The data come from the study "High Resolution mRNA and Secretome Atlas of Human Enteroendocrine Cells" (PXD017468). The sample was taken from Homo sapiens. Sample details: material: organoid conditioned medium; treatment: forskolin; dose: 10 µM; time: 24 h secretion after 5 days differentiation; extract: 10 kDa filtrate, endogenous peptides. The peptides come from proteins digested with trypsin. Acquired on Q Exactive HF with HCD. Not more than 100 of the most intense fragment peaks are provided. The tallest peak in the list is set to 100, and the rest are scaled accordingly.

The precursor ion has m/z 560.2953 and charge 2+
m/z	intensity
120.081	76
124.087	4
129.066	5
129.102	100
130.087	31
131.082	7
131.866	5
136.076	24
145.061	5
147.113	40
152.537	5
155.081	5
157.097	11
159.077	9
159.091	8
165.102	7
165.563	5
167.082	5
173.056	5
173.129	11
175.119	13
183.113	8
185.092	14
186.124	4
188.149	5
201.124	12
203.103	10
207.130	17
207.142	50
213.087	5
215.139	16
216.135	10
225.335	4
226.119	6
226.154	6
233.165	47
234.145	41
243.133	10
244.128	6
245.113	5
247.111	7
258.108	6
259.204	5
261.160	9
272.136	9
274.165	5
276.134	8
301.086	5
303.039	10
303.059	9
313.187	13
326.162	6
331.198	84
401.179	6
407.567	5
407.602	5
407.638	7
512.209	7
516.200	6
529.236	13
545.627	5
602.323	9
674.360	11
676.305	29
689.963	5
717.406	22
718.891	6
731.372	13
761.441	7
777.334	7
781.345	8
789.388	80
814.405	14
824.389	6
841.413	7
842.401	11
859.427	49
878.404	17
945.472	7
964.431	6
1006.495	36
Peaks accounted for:
147.11 → y1 +K
234.15 → y2 +S
331.20 → y3 +P
602.32 → y5 +RD
731.37 → y6 +E
859.43 → y7 +Q
1006.50 → y8 +F
261.16 → b2 +IF
674.36 → b5 +QER
789.39 → b6 +D
129.10 → y1-H2O
130.09 → y1-NH3
216.14 → y2-H2O
313.19 → y3-H2O
841.41 → y7-H2O
842.40 → y7-NH3
233.17 → a2
157.10 → int(PS-CO)
167.08 → int(PS-H2O)
185.09 → int(PS)
213.09 → int(DP)
258.11 → int(QE)
272.14 → int(RD)
276.13 → int(FQ)
401.18 → int(ERD)
529.24 → int(QERD)
120.08 → imm F
Call: IFQERDPSK (very high)
PTMs: none; Formula: C49H78N14O16; Bond coverage: 8 of 8; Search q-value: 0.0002; Protein: Glyceraldehyde-3-phosphate dehydrogenase (GAPDH, P04406); Residues: 76-84; Organism: Homo sapiens; Precursor neutral mass: 1118.576 Da